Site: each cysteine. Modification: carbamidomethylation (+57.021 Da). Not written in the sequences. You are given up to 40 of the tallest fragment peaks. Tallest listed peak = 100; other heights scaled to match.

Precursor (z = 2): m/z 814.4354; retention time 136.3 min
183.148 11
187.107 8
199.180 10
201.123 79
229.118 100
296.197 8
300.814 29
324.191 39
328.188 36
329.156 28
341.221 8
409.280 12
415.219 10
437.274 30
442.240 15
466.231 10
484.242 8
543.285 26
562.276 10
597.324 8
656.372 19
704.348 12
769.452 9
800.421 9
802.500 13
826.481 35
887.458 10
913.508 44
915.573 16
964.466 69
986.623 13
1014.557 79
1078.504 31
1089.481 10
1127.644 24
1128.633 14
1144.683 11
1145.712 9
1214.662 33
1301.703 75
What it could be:
1. (-17.03)-QLVLLNPYAALCNR - fairly high
Elemental formula: C73H118N20O20S
Error: +0.6 ppm
Backbone bonds with an ion: 6 of 13
Organism: Rattus norvegicus
Neutral mass: 1626.856 Da
Assignments: 296.197 = a3 | 324.191 = b3 | 409.280 = a4 | 437.274 = b4 | 562.276 = y4 | 704.348 = y6 | 964.466 = y8 | 1078.504 = y9

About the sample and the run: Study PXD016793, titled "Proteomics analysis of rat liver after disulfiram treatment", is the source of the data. This one is from Rattus norvegicus. The digest was prepared with trypsin. For these measurements the instrument was Q Exactive and fragmentation was done by HCD.